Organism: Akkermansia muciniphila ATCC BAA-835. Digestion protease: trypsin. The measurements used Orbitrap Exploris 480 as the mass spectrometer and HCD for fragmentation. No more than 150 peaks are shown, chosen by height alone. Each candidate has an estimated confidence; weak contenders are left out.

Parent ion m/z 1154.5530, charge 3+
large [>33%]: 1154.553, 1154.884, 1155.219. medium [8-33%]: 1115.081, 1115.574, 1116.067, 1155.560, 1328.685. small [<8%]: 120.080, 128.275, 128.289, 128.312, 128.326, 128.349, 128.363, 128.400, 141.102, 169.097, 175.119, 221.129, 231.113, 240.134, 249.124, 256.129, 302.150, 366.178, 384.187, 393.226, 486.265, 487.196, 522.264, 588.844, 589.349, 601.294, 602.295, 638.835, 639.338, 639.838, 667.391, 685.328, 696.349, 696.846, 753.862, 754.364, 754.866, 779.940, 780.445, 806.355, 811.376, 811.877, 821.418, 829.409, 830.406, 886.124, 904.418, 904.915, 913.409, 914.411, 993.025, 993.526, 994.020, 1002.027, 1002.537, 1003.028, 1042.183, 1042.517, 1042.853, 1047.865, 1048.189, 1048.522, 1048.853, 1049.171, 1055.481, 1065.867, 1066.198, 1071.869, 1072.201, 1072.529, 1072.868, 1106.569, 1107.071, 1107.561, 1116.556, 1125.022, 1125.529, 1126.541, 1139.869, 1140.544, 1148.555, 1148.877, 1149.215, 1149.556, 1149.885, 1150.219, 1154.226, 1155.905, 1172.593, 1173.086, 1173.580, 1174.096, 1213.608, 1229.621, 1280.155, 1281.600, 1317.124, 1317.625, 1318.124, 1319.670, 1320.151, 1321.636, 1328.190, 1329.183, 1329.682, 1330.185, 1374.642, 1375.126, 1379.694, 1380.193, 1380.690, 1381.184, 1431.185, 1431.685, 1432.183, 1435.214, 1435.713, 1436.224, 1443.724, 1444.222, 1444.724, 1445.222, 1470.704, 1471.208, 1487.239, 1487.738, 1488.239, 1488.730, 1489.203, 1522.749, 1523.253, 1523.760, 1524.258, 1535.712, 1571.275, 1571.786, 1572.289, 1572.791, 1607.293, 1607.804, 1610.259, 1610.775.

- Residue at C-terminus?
  That is arginine (R).

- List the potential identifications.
  SRLEDIDAAIELAQEADDDDLGREAVEEFAR
Confidence in the match: confident, 99%
Alternatives: none in contention

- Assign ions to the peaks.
  120.08 = imm F; 175.12 = y1; 393.23 = y3; 486.27 = b4; 522.26 = y4; 601.29 = b5; 602.30 = b5 M+1; 638.84 = y11++; 639.34 = y11++ M+1; 639.84 = y11++ M+2; 696.35 = y12++; 696.85 = y12++ M+1; 753.86 = y13++; 754.36 = y13++ M+1; 754.87 = y13++ M+2; 811.38 = y14++; 811.88 = y14++ M+1; 821.42 = y7; 829.41 = b7; 830.41 = b7 M+1; 904.42 = y16++; 904.92 = y16++ M+1; 1106.57 = y9; 1125.02 = y20++; 1125.53 = y20++ M+1; 1148.56 = parent-H2O+++; 1148.88 = parent-NH3+++; 1149.22 = parent-NH3+++ M+1; 1149.56 = parent-NH3+++ M+2; 1149.89 = parent-NH3+++ M+3; 1154.55 = parent+++; 1154.88 = parent+++ M+1; 1155.22 = parent+++ M+2; 1155.56 = parent+++ M+3; 1213.61 = b11; 1281.60 = y23++; 1317.12 = y24++; 1317.63 = y24++ M+1; 1318.12 = y24++ M+2; 1374.64 = y25++; 1379.69 = b13-H2O; 1431.19 = y26++; 1431.69 = y26++ M+1; 1432.18 = y26++ M+2; 1470.70 = b27++; 1471.21 = b27++ M+1

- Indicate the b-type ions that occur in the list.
  b4, b5, b7, b11 and b27.

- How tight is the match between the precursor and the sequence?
  Using the theoretical m/z of 1154.5483, one obtains an error of +4.1 ppm.

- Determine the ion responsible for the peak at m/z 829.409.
  m/z 829.409: b7, the first 7 residues (SRLEDID), charge 1+.